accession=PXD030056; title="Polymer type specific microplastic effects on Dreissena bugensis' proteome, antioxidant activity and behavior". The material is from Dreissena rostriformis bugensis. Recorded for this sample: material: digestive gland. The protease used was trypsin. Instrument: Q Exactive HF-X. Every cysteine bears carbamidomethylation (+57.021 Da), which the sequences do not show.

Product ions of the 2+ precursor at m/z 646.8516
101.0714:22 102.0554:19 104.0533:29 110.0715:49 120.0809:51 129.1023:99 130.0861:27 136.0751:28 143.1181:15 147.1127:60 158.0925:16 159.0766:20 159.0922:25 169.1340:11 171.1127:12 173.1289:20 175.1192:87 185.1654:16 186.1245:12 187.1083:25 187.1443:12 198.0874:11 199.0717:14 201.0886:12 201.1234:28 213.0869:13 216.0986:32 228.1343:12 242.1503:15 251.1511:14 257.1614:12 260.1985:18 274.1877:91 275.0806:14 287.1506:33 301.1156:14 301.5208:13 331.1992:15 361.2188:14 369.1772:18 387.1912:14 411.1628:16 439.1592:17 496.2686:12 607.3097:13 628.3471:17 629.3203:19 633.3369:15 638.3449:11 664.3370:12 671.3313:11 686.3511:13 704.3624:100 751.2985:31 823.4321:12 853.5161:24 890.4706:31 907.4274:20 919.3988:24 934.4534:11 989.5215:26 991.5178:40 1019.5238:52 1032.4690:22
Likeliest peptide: FRVTESVAEVR
Posterior probability: 0.99
PTMs: none
Calculated monoisotopic mass: 1291.6884 Da
Explained intensity: 31%
Cleavages seen: 5 of 10
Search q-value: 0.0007
Order taken from the database: F1-R2, V3-E5, S6-A8
Annotated peaks:
y1 175.1192
y2 274.1877
y9 989.5215
b5 633.3369
b8 890.4706
b9 1019.5238
y1-17 158.0925
y2-17 257.1614
b2-17 287.1506
a9 991.5178
parent-17^2+ 638.3449
internal-ESVA 387.1912
imm E 102.0554
imm F 120.0809